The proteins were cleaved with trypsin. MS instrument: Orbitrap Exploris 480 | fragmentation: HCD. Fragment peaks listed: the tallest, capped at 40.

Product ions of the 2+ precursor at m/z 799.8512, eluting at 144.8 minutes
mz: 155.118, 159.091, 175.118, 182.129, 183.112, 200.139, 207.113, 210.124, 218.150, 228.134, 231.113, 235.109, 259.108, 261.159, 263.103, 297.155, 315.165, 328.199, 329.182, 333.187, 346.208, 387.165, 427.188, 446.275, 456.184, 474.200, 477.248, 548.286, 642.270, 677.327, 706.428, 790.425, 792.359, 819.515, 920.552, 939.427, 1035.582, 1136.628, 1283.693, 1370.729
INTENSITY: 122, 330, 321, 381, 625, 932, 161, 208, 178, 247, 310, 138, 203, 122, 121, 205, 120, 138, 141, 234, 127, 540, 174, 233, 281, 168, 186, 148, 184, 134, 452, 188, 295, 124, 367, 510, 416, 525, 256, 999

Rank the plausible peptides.
1. [-17.0265]-QFQSWFDEAMQAK 99%

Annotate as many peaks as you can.
  200.139 y2-H2O+
  387.165 b3+
  939.427 y8+
  159.091 W immonium
  231.113 a2+
  792.359 y7+
  456.184 b4-H2O+
  259.108 b2+
  477.248 y4+
  642.270 b5-H2O+
  218.150 y2+
  474.200 b4+
  548.286 y5+
  329.182 y3-NH3+
  328.199 y3-H2O+
  677.327 y6+
  346.208 y3+
Probably co-isolated: QVSFTDTIFIIGTR, charge 2, m/z 799.43; its peaks: y1+ 175.118, b2+ 228.134, b3+ 315.165, y3+ 333.187, y4+ 446.275, y6+ 706.428, y7+ 819.515, y8+ 920.552, y9+ 1035.582, y10+ 1136.628, y11+ 1283.693, y12+ 1370.729